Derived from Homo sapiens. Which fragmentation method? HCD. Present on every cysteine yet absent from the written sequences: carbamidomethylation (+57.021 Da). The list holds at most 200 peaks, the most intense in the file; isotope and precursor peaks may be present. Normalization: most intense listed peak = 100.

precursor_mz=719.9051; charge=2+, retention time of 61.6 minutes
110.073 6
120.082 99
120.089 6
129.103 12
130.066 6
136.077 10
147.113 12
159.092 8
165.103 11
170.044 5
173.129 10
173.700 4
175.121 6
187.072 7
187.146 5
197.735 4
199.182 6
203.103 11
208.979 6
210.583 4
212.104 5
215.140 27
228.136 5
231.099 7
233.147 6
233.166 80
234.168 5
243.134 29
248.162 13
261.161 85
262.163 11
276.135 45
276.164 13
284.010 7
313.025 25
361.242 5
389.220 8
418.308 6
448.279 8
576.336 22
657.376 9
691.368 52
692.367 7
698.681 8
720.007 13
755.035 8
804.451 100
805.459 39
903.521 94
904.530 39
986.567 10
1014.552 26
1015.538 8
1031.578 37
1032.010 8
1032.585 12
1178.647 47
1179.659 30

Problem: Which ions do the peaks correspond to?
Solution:
ion	m/z
y1 +K	147.11
y2 +T	248.16
y4 +SL	448.28
y5 +Q	576.34
y6 +D	691.37
y7 +L	804.45
y8 +V	903.52
y9 +Q	1031.58
y10 +F	1178.65
b2 +FL	261.16
y1-H2O	129.10
y9-NH3	1014.55
a2	233.17
LT-CO internal	187.15
LT internal	215.14
QV internal	228.14
FQ internal	276.14
LFQ internal	389.22
imm. F	120.08
a2 M+1	234.17
b2 M+1	262.16
y6 M+1	692.37
y7 M+1	805.46
y8 M+1	904.53
y9 M+1	1032.59
y10 M+1	1179.66

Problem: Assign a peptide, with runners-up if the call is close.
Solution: FLFQVLDQSLTK
Assignment confidence: 99%